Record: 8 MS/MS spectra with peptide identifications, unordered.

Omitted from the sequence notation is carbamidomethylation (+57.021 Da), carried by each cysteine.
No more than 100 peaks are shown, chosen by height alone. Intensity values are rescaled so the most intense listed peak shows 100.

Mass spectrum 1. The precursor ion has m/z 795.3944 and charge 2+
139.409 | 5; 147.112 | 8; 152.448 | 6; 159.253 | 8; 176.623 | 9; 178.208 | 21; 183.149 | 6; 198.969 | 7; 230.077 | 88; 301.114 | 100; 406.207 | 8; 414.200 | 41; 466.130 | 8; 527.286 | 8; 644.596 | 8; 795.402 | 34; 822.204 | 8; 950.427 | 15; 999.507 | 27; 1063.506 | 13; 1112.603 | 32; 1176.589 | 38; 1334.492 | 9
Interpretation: DNAIIIDNLNM[Oxidation]EAK
Confidence in the match: 0.90
Competing matches: nothing close
Assignments:
y1	147.112
b2	230.077
b3	301.114
b4	414.200
b5	527.286
y8	950.427
y9-CH4SO	999.507
y9	1063.506
y10	1176.589

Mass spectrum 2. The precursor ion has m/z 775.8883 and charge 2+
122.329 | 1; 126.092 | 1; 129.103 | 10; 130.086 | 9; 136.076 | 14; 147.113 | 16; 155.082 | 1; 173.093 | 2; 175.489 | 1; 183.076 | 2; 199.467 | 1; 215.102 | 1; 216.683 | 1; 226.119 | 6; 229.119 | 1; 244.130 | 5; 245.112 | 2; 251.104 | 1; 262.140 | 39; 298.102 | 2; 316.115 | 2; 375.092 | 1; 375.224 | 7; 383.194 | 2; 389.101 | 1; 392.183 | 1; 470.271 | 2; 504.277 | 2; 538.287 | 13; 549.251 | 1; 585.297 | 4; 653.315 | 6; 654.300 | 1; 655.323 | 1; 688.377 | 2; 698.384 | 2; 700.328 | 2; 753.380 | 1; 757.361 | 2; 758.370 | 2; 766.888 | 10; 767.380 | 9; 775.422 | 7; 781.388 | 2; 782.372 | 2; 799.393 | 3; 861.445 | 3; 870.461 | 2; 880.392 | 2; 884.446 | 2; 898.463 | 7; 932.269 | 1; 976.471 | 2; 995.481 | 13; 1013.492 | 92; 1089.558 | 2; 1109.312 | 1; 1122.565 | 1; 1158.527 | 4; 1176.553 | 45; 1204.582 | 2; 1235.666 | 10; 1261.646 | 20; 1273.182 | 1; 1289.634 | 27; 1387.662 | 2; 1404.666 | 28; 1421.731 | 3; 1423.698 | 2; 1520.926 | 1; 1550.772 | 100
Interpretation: EADIDRVVDYIDK
Confidence in the match: 0.99
Competing matches: nothing close
Assignments:
y1-H2O	129.103
y1-NH3	130.086
immonium Y	136.076
y1	147.113
a2	173.093
b2-H2O	183.076
int(VD)	215.102
int(DI)	229.119
y2-H2O	244.130
y2-NH3	245.112
y2	262.140
b3-H2O	298.102
b3	316.115
y3	375.224
int(DYI)	392.183
int(DRVV)	470.271
y8 2+	504.277
y4	538.287
y5	653.315
b6	700.328
precursor-H2O 2+	766.888
precursor-NH3 2+	767.380
b7-H2O	781.388
b7-NH3	782.372
b7	799.393
b8	898.463
b9-H2O	995.481
b9	1013.492
b10	1176.553
y10	1235.666
a11	1261.646
b11	1289.634
b12	1404.666
y12	1421.731
precursor	1550.772

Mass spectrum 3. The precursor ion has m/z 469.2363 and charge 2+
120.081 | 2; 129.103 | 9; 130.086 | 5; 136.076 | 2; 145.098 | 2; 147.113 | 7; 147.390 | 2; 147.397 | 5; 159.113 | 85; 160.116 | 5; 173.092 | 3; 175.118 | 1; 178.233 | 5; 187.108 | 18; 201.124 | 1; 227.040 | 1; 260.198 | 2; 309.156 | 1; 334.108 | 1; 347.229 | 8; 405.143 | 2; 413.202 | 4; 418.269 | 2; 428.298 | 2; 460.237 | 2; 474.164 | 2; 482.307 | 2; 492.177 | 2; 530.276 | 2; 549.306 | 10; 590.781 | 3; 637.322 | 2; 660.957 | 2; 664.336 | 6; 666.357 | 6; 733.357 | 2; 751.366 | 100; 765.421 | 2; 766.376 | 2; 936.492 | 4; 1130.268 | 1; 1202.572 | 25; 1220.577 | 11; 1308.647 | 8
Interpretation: SVSDMASLK
Confidence in the match: 0.99
Competing matches: nothing close
Assignments:
y1-H2O	129.103
y1-NH3	130.086
y1	147.113
a2	159.113
a2 iso1	160.116
b2	187.108
y4-NH3 2+	201.124
y2	260.198
int(SDM)	334.108
y3	347.229
int(SDMA)	405.143
y4	418.269
precursor-H2O 2+	460.237
y5	549.306
y6	664.336
y7-H2O	733.357
y7	751.366

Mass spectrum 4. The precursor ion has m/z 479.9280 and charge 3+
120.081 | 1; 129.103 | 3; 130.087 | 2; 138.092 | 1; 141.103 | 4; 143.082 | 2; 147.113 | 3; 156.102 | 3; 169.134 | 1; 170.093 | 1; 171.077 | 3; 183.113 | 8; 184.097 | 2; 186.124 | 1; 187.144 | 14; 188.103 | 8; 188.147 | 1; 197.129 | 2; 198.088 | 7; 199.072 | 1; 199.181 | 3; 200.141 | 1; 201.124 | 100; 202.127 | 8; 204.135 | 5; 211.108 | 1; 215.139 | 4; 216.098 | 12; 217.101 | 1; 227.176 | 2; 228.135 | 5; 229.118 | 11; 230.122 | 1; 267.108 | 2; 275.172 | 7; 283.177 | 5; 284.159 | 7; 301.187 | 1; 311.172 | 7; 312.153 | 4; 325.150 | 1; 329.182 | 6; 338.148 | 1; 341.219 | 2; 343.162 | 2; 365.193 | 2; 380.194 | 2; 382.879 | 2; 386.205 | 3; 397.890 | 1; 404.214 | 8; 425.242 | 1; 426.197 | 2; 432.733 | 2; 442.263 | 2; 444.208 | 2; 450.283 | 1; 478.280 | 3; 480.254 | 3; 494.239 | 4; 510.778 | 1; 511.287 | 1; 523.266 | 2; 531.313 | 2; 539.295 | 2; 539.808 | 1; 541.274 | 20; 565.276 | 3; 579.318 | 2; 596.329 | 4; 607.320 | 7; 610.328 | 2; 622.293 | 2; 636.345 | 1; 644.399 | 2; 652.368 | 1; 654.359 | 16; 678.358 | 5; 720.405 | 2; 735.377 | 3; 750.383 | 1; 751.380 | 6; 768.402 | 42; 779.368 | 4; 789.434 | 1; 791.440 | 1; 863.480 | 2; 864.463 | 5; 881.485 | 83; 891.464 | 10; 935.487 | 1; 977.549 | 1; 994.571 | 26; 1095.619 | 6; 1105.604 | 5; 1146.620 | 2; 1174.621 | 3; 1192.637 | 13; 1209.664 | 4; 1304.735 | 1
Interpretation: DLNTILNLHEAGK
Confidence in the match: 0.99
Competing matches: nothing close
Assignments:
y1-H2O	129.103
y1-NH3	130.087
y3 2+	138.092
y1	147.113
y2-H2O	186.124
int(TI-CO)	187.144
int(NT-CO)	188.103
int(TI-CO) iso1	188.147
int(TI-H2O)	197.129
int(NT-H2O)	198.088
int(IL-CO)	199.181
int(LN-CO)	200.141
a2	201.124
a2 iso1	202.127
y2	204.135
b2-H2O	211.108
int(TI)	215.139
int(NT)	216.098
int(NT) iso1	217.101
int(IL)	227.176
int(LN)	228.135
b2	229.118
b2 iso1	230.122
int(HE)	267.108
y3	275.172
int(LNT-H2O)	311.172
b3-H2O	325.150
int(LNT)	329.182
int(HEA)	338.148
int(ILN)	341.219
b3	343.162
int(NLH)	365.193
int(LHE)	380.194
y4-H2O	386.205
y4	404.214
b4-H2O	426.197
y8-NH3 2+	432.733
b4	444.208
int(LNLH)	478.280
int(NLHE)	494.239
y5-H2O	523.266
y5	541.274
y11-H2O 2+	596.329
y6-H2O	636.345
b6-H2O	652.368
y6	654.359
y7-NH3	751.380
y7	768.402
y8-H2O	863.480
y8-NH3	864.463
y8	881.485
y9-NH3	977.549
y9	994.571
y10	1095.619
y11-NH3	1192.637
y11	1209.664
y12-H2O	1304.735

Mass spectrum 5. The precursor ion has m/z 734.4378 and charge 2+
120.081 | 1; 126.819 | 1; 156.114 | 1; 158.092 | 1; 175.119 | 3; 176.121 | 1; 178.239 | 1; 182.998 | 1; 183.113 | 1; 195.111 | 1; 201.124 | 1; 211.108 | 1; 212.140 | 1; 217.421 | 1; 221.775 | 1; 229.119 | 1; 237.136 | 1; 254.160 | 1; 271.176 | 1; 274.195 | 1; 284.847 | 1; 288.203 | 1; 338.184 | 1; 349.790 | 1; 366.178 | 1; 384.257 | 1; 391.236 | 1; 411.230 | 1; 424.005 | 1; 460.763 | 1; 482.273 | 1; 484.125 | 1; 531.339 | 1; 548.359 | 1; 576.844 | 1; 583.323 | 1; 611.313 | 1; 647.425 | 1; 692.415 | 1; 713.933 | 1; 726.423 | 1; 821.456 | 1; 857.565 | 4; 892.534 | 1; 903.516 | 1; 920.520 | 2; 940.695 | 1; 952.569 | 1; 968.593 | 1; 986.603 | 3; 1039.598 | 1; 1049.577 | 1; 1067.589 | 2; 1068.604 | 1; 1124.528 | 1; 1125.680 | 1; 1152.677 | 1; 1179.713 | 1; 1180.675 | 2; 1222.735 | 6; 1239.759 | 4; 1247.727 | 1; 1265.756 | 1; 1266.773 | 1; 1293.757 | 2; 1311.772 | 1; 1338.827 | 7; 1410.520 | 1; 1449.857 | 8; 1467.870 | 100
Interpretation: EVPREPLVFIIR
Confidence in the match: 0.99
Competing matches: nothing close
Assignments:
immonium F	120.081
y1-NH3	158.092
y1	175.119
y1 iso1	176.121
a2	201.124
b2-H2O	211.108
b2	229.119
y2-NH3	271.176
y2	288.203
y3-NH3	384.257
b7 2+	411.230
b8 2+	460.763
b4	482.273
y4	548.359
a5	583.323
b5	611.313
y5	647.425
b7	821.456
y7	857.565
b8	920.520
y8-H2O	968.593
y8	986.603
a9	1039.598
b9-H2O	1049.577
b9	1067.589
y9-NH3	1125.680
a10	1152.677
b10	1180.675
y10-NH3	1222.735
y10	1239.759
a11	1265.756
b11	1293.757
y11	1338.827
precursor	1467.870

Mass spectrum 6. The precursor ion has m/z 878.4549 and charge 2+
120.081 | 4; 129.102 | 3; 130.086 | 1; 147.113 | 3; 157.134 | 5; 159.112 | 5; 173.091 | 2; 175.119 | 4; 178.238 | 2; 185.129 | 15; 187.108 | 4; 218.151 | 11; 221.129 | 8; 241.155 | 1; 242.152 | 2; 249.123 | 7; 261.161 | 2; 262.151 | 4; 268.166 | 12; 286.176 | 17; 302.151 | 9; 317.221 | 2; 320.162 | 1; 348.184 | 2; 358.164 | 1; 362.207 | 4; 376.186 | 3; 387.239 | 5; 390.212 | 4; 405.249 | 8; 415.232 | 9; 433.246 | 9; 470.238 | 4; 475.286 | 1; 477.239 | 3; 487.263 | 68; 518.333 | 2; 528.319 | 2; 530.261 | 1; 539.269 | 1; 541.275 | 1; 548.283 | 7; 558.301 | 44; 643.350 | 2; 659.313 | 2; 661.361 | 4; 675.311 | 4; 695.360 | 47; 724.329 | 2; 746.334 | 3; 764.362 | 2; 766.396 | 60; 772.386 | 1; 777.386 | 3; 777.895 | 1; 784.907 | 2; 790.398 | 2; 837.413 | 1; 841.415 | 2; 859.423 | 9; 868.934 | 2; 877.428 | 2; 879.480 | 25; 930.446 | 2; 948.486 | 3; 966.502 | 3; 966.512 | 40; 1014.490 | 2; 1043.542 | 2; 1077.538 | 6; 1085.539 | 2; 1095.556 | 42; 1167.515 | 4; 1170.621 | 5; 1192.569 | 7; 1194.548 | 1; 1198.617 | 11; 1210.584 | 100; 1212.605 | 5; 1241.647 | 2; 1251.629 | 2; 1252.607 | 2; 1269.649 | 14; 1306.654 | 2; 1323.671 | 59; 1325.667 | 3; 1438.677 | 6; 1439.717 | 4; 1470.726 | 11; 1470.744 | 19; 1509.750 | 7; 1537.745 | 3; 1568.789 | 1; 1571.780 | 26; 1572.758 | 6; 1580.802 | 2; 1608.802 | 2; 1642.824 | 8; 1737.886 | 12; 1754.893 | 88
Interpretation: IATFLDESIAHAPGASR
Confidence in the match: 0.99
Competing matches: nothing close
Assignments:
immonium F	120.081
a2	157.134
int(AT)	173.091
y1	175.119
b2	185.129
int(TF-CO)	221.129
int(TF)	249.123
int(FL)	261.161
y2	262.151
b3-H2O	268.166
b3	286.176
int(ATF-H2O)	302.151
int(ATF)	320.162
int(LDE)	358.164
int(TFL)	362.207
int(FLD)	376.186
y4	390.212
a4	405.249
b4-H2O	415.232
b4	433.246
y5-NH3	470.238
y5	487.263
b5-H2O	528.319
y11-H2O 2+	539.269
y6-NH3	541.275
y11 2+	548.283
y6	558.301
b6-H2O	643.350
b6	661.361
y7	695.360
y8	766.396
b7-H2O	772.386
y15-H2O 2+	777.386
b7	790.398
b8-H2O	859.423
y10	966.512
b10-H2O	1043.542
y11-H2O	1077.538
y11	1095.556
a11	1170.621
y12-H2O	1192.569
b11	1198.617
y12	1210.584
a12	1241.647
b12-H2O	1251.629
b12	1269.649
y13-NH3	1306.654
y13	1323.671
y14	1470.726
y15	1571.780
y16	1642.824

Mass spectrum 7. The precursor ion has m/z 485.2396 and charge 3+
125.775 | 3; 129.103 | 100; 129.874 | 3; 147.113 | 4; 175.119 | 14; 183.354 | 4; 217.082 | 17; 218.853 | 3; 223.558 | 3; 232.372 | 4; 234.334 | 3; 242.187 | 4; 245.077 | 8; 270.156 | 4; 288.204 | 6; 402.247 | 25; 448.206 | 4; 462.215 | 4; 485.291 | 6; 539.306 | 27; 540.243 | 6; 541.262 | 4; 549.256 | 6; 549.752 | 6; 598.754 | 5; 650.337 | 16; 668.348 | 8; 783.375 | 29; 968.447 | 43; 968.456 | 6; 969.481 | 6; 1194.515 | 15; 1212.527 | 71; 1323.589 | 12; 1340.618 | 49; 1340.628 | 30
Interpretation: LKDEGQDEHNIR
Confidence in the match: 0.99
Competing matches: nothing close
Assignments:
y1	175.119
int(DE-CO)	217.082
b2	242.187
int(DE)	245.077
y4 2+	270.156
y2	288.204
y3	402.247
y4	539.306
y9-H2O 2+	540.243
y9 2+	549.256
y5-H2O	650.337
y5	668.348
y6	783.375
y8	968.456
y10-H2O	1194.515
y10	1212.527
y11-NH3	1323.589
y11	1340.618

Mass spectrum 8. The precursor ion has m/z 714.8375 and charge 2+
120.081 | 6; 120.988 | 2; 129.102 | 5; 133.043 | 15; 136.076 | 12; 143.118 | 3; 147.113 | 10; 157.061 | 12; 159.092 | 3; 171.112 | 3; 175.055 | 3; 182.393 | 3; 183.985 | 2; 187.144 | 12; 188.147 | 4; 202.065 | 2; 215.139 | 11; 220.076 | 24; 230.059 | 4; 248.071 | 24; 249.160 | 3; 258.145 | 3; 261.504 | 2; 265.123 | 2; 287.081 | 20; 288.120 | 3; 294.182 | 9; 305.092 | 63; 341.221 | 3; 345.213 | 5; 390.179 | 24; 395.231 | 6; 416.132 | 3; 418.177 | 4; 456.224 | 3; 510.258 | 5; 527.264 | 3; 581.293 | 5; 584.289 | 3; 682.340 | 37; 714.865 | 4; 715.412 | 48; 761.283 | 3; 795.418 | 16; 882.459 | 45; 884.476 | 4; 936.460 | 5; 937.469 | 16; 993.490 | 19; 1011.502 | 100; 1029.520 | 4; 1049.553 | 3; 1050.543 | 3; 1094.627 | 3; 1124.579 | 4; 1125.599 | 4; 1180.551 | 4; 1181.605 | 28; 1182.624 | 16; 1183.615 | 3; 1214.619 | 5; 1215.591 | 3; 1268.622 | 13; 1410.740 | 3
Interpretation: CSGIESLTADTFK
Confidence in the match: 0.99
Competing matches: nothing close
Assignments:
immonium F	120.081
y1-H2O	129.102
a1	133.043
int(GI-CO)	143.118
y1	147.113
int(GI)	171.112
int(LT-CO)	187.144
int(LT-CO) iso1	188.147
int(LT)	215.139
a2	220.076
b2-H2O	230.059
b2	248.071
int(SGI)	258.145
b3-H2O	287.081
int(TAD)	288.120
y2	294.182
b3	305.092
a4	390.179
y3	395.231
b4	418.177
y4	510.258
y5	581.293
y6	682.340
y7	795.418
y8	882.459
y9-H2O	993.490
y9	1011.502
y10	1124.579
y11	1181.605

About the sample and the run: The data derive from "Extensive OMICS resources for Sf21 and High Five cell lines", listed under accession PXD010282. The study's record names Spodoptera frugiperda and Trichoplusia ni. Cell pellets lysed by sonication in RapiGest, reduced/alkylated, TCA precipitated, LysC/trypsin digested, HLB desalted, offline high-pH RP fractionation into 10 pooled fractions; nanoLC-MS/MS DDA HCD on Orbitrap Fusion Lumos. Digestion protease: trypsin. Fragment peaks have been charge-reduced to 1+ wherever their charge could be determined.